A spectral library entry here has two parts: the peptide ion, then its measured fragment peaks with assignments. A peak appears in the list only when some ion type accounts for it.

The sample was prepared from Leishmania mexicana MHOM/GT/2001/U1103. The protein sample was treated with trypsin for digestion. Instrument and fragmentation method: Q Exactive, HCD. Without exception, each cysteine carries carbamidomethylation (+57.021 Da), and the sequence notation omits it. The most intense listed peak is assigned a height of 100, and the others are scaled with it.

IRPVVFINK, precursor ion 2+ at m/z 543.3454
197.128	10	PV internal
244.129	19	y2-NH3+
253.166	42	b2-NH3+
261.156	28	y2+
270.192	17	b2+
296.197	11	PVV internal
374.240	5	y3+
443.267	7	PVVF internal
466.314	13	b4+
537.386	21	a5+
548.357	5	b5-NH3+
565.382	53	b5+
684.456	51	a6+
712.450	100	b6+
797.539	60	a7+
825.535	26	b7+
939.586	13	b8+
Match confidence: very high

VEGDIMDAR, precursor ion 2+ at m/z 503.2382
201.123	73	a2+
229.117	20	b2+
246.156	100	y2+
286.139	15	b3+
360.159	5	DIM internal
361.184	12	y3+
492.227	24	y4+
605.309	46	y5+
777.354	57	y7+
906.392	30	y8+
Match confidence: very high

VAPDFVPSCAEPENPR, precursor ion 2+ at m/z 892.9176
185.092	3	PS internal
213.087	31	PD internal
255.146	3	y2-NH3+
272.171	5	y2+
284.124	3	APD internal
360.155	40	PDF internal
386.216	5	y3+
459.222	9	PDFV internal
502.263	5	a5+
530.255	5	b5+
545.201	5	PSCAE internal
595.286	4	y5-NH3+
612.309	21	y5+
741.353	2	y6+
812.388	4	y7+
972.423	2	y8+
1059.447	6	y9+
1138.487	4	y10-H2O+
1139.486	4	y10-NH3+
1156.505	100	y10+
1255.578	9	y11+
1402.647	4	y12+
1517.667	3	y13+
Match confidence: very high

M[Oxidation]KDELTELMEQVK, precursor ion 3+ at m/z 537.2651
197.129	18	LT-H2O internal
203.102	14	TE-CO internal
215.139	24	LT internal
217.136	21	LM-CO internal
228.134	12	QV internal
231.097	18	TE internal
240.097	29	EQ-H2O internal
243.134	11	EL internal
245.078	16	DE internal
245.131	13	LM internal
246.181	32	y2+
258.108	34	EQ internal
261.090	30	ME internal
276.137	13	b2+
356.229	21	y3-H2O+
357.214	31	y3-NH3+
374.239	14	y3+
389.149	66	MEQ internal
391.158	15	b3+
485.272	25	y4-H2O+
503.282	61	y4+
520.205	33	b4+
633.292	24	b5+
634.322	100	y5+
716.327	13	b6-H2O+
747.407	57	y6+
858.442	15	y7-H2O+
863.373	17	b7+
876.456	22	y7+
Match confidence: very high

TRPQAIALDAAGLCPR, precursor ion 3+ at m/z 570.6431
185.128	9	AI internal
187.071	4	DA internal
226.118	6	PQ internal
229.118	10	LD internal
241.129	11	b2-NH3+
255.145	25	y2-NH3+
258.156	9	b2+
272.172	20	y2+
277.655	9	b5++
297.155	6	PQA internal
300.155	13	ALD internal
331.142	3	GLC internal
334.198	6	b6++
369.716	11	b7++
415.176	11	y3-NH3+
432.202	26	y3+
483.267	11	b4+
526.309	21	a5+
545.287	16	y4+
554.304	59	b5+
602.307	100	y5+
639.393	23	a6+
667.387	45	b6+
673.344	55	y6+
710.434	27	a7+
738.425	73	b7+
744.382	39	y7+
823.511	10	a8+
851.511	6	b8+
859.408	41	y8+
966.536	49	b9+
972.497	7	y9+
1037.576	7	b10+
1043.528	8	y10+
1165.636	6	b12+
Match confidence: very high

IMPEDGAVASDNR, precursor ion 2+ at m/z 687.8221
199.107	51	PE-CO internal
217.137	53	a2+
227.102	40	PE internal
289.162	87	y2+
342.128	47	PED internal
343.163	7	DGAV internal
399.151	13	PEDG internal
470.189	18	PEDGA internal
491.223	20	y4+
562.260	59	y5+
565.759	14	y11++
569.258	7	PEDGAV internal
661.328	45	y6+
732.362	21	y7+
789.384	100	y8+
887.395	7	y9-NH3+
904.410	81	y9+
1015.445	8	y10-H2O+
1033.458	49	y10+
1130.509	88	y11+
Match confidence: very high